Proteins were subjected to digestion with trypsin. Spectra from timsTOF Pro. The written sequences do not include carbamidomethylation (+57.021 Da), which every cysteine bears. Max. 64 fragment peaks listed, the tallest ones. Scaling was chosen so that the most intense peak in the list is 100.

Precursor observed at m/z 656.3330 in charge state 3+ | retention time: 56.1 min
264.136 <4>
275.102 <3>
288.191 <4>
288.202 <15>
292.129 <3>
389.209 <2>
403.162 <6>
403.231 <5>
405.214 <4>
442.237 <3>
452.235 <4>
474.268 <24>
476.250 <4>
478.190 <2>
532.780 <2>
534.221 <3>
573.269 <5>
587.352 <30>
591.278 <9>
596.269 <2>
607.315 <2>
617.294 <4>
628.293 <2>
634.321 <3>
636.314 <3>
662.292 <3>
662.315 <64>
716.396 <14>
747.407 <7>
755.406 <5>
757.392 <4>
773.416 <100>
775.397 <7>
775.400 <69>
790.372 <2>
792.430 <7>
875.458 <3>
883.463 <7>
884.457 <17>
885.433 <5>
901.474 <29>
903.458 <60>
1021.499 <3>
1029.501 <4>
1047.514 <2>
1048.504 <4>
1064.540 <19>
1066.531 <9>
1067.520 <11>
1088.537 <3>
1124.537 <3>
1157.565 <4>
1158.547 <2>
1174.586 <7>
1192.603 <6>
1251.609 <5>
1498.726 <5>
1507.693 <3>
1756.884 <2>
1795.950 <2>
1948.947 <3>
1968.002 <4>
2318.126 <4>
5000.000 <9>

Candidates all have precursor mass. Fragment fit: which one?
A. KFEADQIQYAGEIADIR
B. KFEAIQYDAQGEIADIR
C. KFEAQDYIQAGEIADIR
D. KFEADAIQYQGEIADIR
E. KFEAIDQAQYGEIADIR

Answer: D

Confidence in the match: confident
Assigned peaks: y7 = 773.42; b7 = 775.40; b6 = 662.32; b8 = 903.46; y5 = 587.35; y8 = 901.47; y4 = 474.27; y9 = 1064.54; y8-NH3 = 884.46; y2 = 288.20; y6 = 716.40; b5 = 591.28; b9 = 1066.53; y10-H2O = 1174.59; a7 = 747.41; y8-H2O = 883.46; y10 = 1192.60; b11 = 1251.61; y3 = 403.23; b5-H2O = 573.27; y7-H2O = 755.41; b3 = 405.21; b9-H2O = 1048.50; b8++ = 452.24; b7-H2O = 757.39; b4 = 476.25; internal QY-CO = 264.14; b11-H2O++ = 617.29; a6 = 634.32; internal QY = 292.13; y8-H2O++ = 442.24; y9-NH3 = 1047.51